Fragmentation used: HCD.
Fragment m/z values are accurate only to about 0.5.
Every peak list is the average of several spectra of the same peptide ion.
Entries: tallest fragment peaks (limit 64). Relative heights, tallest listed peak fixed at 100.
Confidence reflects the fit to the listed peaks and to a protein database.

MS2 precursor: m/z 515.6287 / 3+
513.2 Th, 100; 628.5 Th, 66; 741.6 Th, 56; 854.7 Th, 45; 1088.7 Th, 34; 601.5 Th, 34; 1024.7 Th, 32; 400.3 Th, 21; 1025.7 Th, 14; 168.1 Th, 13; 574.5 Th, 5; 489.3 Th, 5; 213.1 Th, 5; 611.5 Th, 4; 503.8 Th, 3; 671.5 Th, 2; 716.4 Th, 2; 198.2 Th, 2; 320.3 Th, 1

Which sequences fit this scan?
TELISM[Oxidation]ILDLKPR (secure, 99%)

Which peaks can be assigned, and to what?
213.1 b2-18; 400.3 y3; 513.2 y4; 601.5 y10(2+); 611.5 y5-17; 628.5 y5; 741.6 y6; 854.7 y7; 1088.7 y9

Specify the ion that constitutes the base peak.
m/z 513.2 is y4: the last 4 residues (LKPR), charge 1+.

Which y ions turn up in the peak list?
y3, y4, y5, y6, y7, y9 and y10.